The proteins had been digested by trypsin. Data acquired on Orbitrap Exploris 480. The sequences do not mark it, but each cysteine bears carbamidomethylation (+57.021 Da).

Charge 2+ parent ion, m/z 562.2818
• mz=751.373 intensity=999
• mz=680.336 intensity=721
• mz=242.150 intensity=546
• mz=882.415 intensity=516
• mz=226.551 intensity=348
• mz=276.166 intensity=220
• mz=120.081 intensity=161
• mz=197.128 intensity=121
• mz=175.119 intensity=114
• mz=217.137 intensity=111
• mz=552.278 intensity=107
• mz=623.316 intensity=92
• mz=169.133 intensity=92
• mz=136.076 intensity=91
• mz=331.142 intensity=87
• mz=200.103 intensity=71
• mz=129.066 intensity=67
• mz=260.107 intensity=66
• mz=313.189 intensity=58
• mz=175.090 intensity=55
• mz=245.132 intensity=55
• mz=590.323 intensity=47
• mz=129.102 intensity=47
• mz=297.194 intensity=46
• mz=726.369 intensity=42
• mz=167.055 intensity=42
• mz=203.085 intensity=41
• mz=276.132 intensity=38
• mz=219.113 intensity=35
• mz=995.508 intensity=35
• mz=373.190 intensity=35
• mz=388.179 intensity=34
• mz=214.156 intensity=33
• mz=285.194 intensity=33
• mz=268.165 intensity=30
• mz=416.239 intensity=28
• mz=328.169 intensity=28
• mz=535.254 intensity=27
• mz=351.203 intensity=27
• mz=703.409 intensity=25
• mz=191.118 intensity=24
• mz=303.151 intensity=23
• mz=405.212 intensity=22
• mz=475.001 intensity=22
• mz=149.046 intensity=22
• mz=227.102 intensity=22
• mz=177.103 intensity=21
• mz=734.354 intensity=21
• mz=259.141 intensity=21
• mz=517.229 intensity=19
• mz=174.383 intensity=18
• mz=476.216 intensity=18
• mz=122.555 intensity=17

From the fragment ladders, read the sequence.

In neutral form, the 2+ precursor at m/z 562.2818 has a mass of 1122.549 Da.

Beginning at water plus a proton (19.018), read the y ions from the C-terminus:
y1 175.119: +156.101 = R
y2 276.166: +101.047 = T
y3 405.212: +129.046 = E
y4 552.278: +147.066 = F
y5 623.316: +71.038 = A
y6 680.336: +57.020 = G
y7 751.373: +71.037 = A
y8 882.415: +131.042 = M
y9 995.508: +113.093 = L/I
Gap between the last y ion and the whole peptide (MH+): 128.05 = perhaps Q, or A + G (order unknown)

b series from the N-terminal end, starting value H+ (1.007):
b(n) 129.066: +128.059 = perhaps Q, or A + G (order unknown)
b(n) 242.150: +113.084 = L/I
b(n) 373.190: +131.040 = M

That gives [128.059 Da]LMAGAFETR; these steps do not settle the rest. Leu and Ile weigh the same, so both are written L.

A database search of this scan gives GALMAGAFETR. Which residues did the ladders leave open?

The gap of 128.059 is GA, calculated 128.059.
Its calculated mass is 1122.549 Da, and the precursor gives 1122.549.

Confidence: confident
Labelled peaks: y7+ (751.373) | y6+ (680.336) | b3+ (242.150) | y8+ (882.415) | y2+ (276.166) | F immonium (120.081) | y1+ (175.119) | internal LM-CO (217.137) | y4+ (552.278) | y5+ (623.316) | internal MAGA (331.142) | internal AGA (200.103) | b2+ (129.066) | internal MAG (260.107) | internal MA-CO (175.090) | internal LM (245.132) | internal MA (203.085) | internal GAF (276.132) | internal AF (219.113) | y9+ (995.508) | b4+ (373.190) | y3-NH3+ (388.179) | a3+ (214.156) | y4-NH3+ (535.254) | internal AF-CO (191.118) | y3+ (405.212) | y7-NH3+ (734.354) | y2-NH3+ (259.141)